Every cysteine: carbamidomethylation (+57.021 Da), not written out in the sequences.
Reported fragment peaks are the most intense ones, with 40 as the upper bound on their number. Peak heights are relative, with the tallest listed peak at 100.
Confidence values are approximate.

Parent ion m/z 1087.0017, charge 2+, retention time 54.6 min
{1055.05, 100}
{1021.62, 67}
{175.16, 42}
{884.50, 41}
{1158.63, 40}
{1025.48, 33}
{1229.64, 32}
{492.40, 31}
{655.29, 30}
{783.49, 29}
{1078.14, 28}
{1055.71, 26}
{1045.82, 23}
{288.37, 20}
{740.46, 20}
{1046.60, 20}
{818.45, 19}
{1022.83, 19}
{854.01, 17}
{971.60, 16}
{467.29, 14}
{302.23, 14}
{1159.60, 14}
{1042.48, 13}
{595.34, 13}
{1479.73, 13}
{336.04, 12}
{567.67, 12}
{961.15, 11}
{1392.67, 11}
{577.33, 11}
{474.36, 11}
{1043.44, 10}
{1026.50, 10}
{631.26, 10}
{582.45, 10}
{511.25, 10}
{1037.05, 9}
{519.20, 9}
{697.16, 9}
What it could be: {"STMM(ox)AGVSYAHHTQYGFLR": "65%", "STM(ox)MAGVSYAHHTQYGFLR": "35%"}
Ions assigned for the first candidate: 1021.62 is y8 | 175.16 is y1 | 884.50 is y7 | 1158.63 is y9 | 1229.64 is y10 | 492.40 is y4 | 655.29 is y5 | 783.49 is y6 | 1078.14 is prec-H2O^2 | 288.37 is y2 | 740.46 is y12^2 | 818.45 is y14^2 | 854.01 is y15^2 | 467.29 is b4 | 302.23 is b3-H2O | 1159.60 is y9 13C | 595.34 is b6 | 1479.73 is y12 | 1392.67 is y11 | 577.33 is b6-H2O | 474.36 is y4-H2O | 697.16 is y11^2

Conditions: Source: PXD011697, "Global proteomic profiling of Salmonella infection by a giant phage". Biological source: Salmonella phage SPN3US. The sample: material: cells; medium: M9CA medium with glucose. The protein sample was treated with trypsin for digestion. Note that the instrument was Orbitrap Fusion Lumos. Fragments were measured at unit resolution, so match them within 0.5 m/z.